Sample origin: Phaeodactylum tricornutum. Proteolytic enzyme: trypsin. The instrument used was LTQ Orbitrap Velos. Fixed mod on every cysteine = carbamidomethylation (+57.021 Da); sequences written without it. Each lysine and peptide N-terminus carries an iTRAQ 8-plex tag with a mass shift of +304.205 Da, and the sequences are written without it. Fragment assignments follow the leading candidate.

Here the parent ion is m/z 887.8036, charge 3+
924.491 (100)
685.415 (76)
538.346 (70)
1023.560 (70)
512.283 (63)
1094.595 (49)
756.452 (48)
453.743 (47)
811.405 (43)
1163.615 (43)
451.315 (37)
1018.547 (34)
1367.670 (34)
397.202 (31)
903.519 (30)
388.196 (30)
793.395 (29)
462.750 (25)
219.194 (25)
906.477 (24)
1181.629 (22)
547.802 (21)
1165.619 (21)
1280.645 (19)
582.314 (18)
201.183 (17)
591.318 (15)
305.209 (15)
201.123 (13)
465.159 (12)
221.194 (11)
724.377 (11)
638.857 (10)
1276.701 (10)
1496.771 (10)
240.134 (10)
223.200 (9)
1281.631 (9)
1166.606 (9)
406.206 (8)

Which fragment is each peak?
451.315: y1, 538.346: y2, 685.415: y3, 756.452: y4, 903.519: y5, 1018.547: y6, 1165.619: y7, 1280.645: y8, 1367.670: y9, 724.377: b5, 811.405: b6, 924.491: b7, 1023.560: b8, 1094.595: b9, 1181.629: b10, 1496.771: b13, 793.395: b6-H2O, 906.477: b7-H2O, 1163.615: b10-H2O, 1276.701: b11-H2O, 201.123: internal SL, 465.159: internal SDFD, 305.209: whole tag

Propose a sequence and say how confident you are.
#1 SGSSTSLVASLSDFDFAFSK [0.99]

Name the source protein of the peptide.
ATP-grasp fold PylC-type domain-containing protein (PTTT1_LOCUS5158, A0A8J9S2N9), residues 65 to 84.